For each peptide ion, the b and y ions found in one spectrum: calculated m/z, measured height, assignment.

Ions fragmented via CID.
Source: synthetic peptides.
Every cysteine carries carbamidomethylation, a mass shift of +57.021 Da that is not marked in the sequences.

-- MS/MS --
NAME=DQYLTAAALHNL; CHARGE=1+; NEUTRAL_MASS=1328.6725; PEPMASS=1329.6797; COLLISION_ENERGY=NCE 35
(383.2037, 56) y3
(407.1561, 13) b3
(496.2878, 93) y4
(520.2402, 34) b4
(567.3250, 150) y5
(621.2878, 36) b5
(638.3621, 159) y6
(692.3250, 49) b6
(709.3992, 107) y7
(763.3621, 101) b7
(810.4468, 150) y8
(834.3992, 431) b8
(923.5309, 81) y9
(947.4833, 380) b9
(1084.5422, 919) b10
(1086.5942, 108) y10
(1198.5851, 999) b11
(1214.6528, 267) y11

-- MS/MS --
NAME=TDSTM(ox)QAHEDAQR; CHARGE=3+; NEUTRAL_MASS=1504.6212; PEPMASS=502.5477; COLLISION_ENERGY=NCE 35
(217.0819, 127) b2
(245.1244, 2) y4²⁺
(303.1775, 4) y2
(304.1139, 11) b3
(309.6457, 7) y5²⁺
(374.2146, 10) y3
(378.1752, 22) y6²⁺
(413.6937, 31) y7²⁺
(444.6794, 12) b8²⁺
(477.7230, 18) y8²⁺
(489.2416, 6) y4
(551.2407, 82) y9²⁺
(552.1970, 18) b5
(566.7142, 3) b10²⁺
(601.7646, 119) y10²⁺
(602.2328, 119) b11²⁺
(618.2842, 13) y5
(645.2806, 999) y11²⁺
(680.2556, 4) b6
(702.7941, 98) y12²⁺
(751.2927, 2) b7
(755.3431, 7) y6
(826.3802, 2) y7

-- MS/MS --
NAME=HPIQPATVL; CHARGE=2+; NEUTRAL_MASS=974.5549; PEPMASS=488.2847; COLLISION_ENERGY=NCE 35
(231.1703, 219) y2
(235.1190, 20) b2
(322.6794, 11) b6²⁺
(332.2180, 55) y3
(348.2030, 25) b3
(373.2032, 79) b7²⁺
(403.2551, 3) y4
(422.7374, 999) b8²⁺
(476.2616, 225) b4
(500.3079, 230) y5
(573.3143, 2) b5
(628.3665, 29) y6
(644.3515, 96) b6
(741.4505, 12) y7
(745.3992, 431) b7
(838.5033, 1) y8
(844.4676, 333) b8

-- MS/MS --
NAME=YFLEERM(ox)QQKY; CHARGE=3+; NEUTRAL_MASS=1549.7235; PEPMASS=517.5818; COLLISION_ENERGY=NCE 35
(182.0812, 7) y1
(219.6210, 1) y3²⁺
(283.6503, 441) y4²⁺
(310.1761, 10) y2
(311.1390, 191) b2
(357.1680, 1) y5²⁺
(419.7083, 4) b6²⁺
(424.2231, 22) b3
(435.2185, 26) y6²⁺
(438.2347, 3) y3
(493.2260, 4) b7²⁺
(499.7398, 121) y7²⁺
(553.2657, 11) b4
(566.2933, 4) y4
(620.8032, 497) y9²⁺
(621.2846, 999) b9²⁺
(682.3083, 3) b5
(685.3321, 31) b10²⁺
(694.3373, 362) y10²⁺
(713.3287, 3) y5
(838.4094, 1) b6
(869.4298, 2) y6
(985.4448, 1) b7
(998.4724, 1) y7
(1113.5034, 1) b8
(1127.5150, 1) y8
(1241.5619, 2) b9

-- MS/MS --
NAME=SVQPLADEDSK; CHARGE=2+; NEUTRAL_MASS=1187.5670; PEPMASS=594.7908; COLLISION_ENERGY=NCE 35
(187.1077, 66) b2
(234.1448, 95) y2
(297.1243, 4) y5²⁺
(315.1663, 216) b3
(332.6429, 2) y6²⁺
(349.1718, 16) y3
(389.1849, 22) y7²⁺
(412.2191, 6) b4
(437.7113, 7) y8²⁺
(478.2144, 46) y4
(501.7405, 494) y9²⁺
(525.3031, 25) b5
(551.2748, 12) y10²⁺
(664.2784, 72) y6
(711.3672, 11) b7
(777.3625, 20) y7
(840.4098, 9) b8
(874.4153, 999) y8
(955.4367, 51) b9
(1002.4738, 108) y9
(1042.4688, 8) b10
(1101.5422, 1) y10

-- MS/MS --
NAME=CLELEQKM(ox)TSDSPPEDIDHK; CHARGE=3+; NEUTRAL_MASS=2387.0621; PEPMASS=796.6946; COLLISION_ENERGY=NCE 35
(274.1220, 106) b2
(284.1717, 199) y2
(314.1585, 60) y5²⁺
(399.1987, 155) y3
(403.1646, 320) b3
(427.2061, 127) y7²⁺
(451.2260, 95) b7²⁺
(475.7325, 517) y8²⁺
(512.2827, 166) y4
(516.2487, 159) b4
(519.2485, 415) y9²⁺
(524.7437, 59) b8²⁺
(575.2676, 117) b9²⁺
(576.7620, 136) y10²⁺
(620.2780, 106) y11²⁺
(627.3097, 120) y5
(645.2913, 224) b5
(670.8019, 78) y12²⁺
(676.2971, 242) b11²⁺
(719.8130, 204) b12²⁺
(744.3196, 128) y13²⁺
(756.3522, 289) y6
(768.3395, 464) b13²⁺
(773.3498, 199) b6
(808.3671, 35) y14²⁺
(816.8658, 34) b14²⁺
(853.4050, 706) y7
(872.3964, 238) y15²⁺
(881.3871, 114) b15²⁺
(901.4448, 71) b7
(936.9177, 268) y16²⁺
(938.9006, 116) b16²⁺
(950.4578, 999) y8
(993.4597, 530) y17²⁺
(995.4426, 145) b17²⁺
(1037.4899, 450) y9
(1052.9561, 157) b18²⁺
(1057.9810, 388) y18²⁺
(1114.5229, 134) y19²⁺
(1121.4856, 139) b19²⁺
(1149.5278, 155) b9
(1152.5167, 258) y10
(1236.5599, 98) b10
(1239.5488, 73) y11
(1351.5868, 252) b11
(1438.6189, 280) b12

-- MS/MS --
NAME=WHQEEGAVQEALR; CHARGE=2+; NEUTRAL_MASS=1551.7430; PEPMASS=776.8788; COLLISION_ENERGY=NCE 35
(288.2030, 20) y2
(324.1455, 767) b2
(358.2085, 1) y6²⁺
(359.2401, 74) y3
(384.1590, 1) b6²⁺
(422.2378, 1) y8²⁺
(452.2041, 216) b3
(469.2118, 3) b8²⁺
(486.7591, 1) y9²⁺
(488.2827, 90) y4
(533.2410, 2) b9²⁺
(551.2804, 4) y10²⁺
(581.2466, 98) b4
(597.7623, 12) b10²⁺
(615.3097, 19) y11²⁺
(616.3413, 246) y5
(633.2809, 5) b11²⁺
(689.8229, 60) b12²⁺
(710.2892, 190) b5
(715.4097, 181) y6
(767.3107, 13) b6
(786.4468, 74) y7
(838.3478, 106) b7
(843.4683, 463) y8
(937.4163, 154) b8
(972.5109, 330) y9
(1065.4749, 60) b9
(1101.5535, 523) y10
(1194.5175, 67) b10
(1229.6121, 999) y11
(1265.5546, 28) b11
(1366.6710, 12) y12
(1378.6385, 61) b12

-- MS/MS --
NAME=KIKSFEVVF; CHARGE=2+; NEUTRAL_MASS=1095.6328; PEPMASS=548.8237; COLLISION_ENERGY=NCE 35
(166.0863, 54) y1
(229.1603, 4) b4²⁺
(242.1863, 30) b2
(265.1547, 115) y2
(302.6945, 1) b5²⁺
(364.2231, 18) y3
(367.2158, 13) b6²⁺
(370.2813, 35) b3
(416.7500, 235) b7²⁺
(428.2342, 1) y7²⁺
(457.3133, 164) b4
(466.2842, 999) b8²⁺
(484.7762, 3) y8²⁺
(493.2657, 14) y4
(604.3817, 41) b5
(640.3341, 5) y5
(727.3661, 6) y6
(733.4243, 86) b6
(832.4927, 367) b7
(855.4611, 29) y7
(931.5612, 173) b8
(968.5452, 44) y8

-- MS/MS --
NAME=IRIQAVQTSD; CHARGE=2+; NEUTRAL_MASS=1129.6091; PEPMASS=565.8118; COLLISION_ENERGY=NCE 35
(221.0768, 135) y2
(270.1924, 47) b2
(322.1245, 194) y3
(341.2239, 13) b6²⁺
(383.2765, 33) b3
(405.2532, 44) b7²⁺
(450.1831, 455) y4
(455.7771, 119) b8²⁺
(499.2931, 392) b9²⁺
(509.2698, 4) y9²⁺
(511.3351, 202) b4
(549.2515, 113) y5
(582.3722, 162) b5
(620.2886, 95) y6
(681.4406, 999) b6
(748.3472, 21) y7
(809.4992, 630) b7
(861.4312, 85) y8
(910.5469, 295) b8
(997.5789, 10) b9
(1017.5323, 3) y9

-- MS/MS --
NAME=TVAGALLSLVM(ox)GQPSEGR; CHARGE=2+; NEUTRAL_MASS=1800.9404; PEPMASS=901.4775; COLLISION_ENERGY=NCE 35
(272.1605, 1) b3
(329.1819, 1) b4
(361.1830, 18) y3
(400.2191, 4) b5
(448.2150, 15) y4
(513.3031, 12) b6
(545.2678, 999) y5
(545.2715, 999) y10²⁺
(588.7875, 1) y11²⁺
(626.3872, 33) b7
(645.3295, 2) y12²⁺
(673.3264, 66) y6
(701.8716, 3) y13²⁺
(713.4192, 30) b8
(730.3478, 300) y7
(737.3901, 3) y14²⁺
(765.9009, 7) y15²⁺
(801.4194, 22) y16²⁺
(826.5033, 37) b9
(850.9536, 2) y17²⁺
(877.3832, 217) y8
(925.5717, 45) b10
(976.4517, 230) y9
(1072.6071, 130) b11
(1089.5358, 80) y10
(1129.6285, 47) b12
(1176.5677, 209) y11
(1257.6871, 583) b13
(1289.6519, 60) y12
(1354.7399, 12) b14
(1402.7358, 19) y13
(1441.7720, 13) b15
(1473.7729, 2) y14
(1530.7944, 1) y15
(1570.8146, 53) b16
(1601.8315, 2) y16
(1627.8359, 8) b17

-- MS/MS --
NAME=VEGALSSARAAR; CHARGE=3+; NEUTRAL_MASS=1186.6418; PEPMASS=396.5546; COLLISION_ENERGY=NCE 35
(159.1002, 1) y3²⁺
(175.1190, 6) y1
(229.1183, 999) b2
(237.1508, 1) y4²⁺
(246.1561, 1) y2
(272.6693, 6) y5²⁺
(286.1397, 48) b3
(316.1854, 37) y6²⁺
(357.1768, 74) b4
(359.7014, 206) y7²⁺
(436.2352, 4) b9²⁺
(451.7620, 152) y9²⁺
(470.2609, 22) b5
(471.7538, 26) b10²⁺
(473.2943, 2) y4
(544.7940, 795) y11²⁺
(557.2930, 3) b6
(644.3250, 1) b7
(715.3621, 1) b8
(831.4796, 1) y8
(942.5003, 1) b10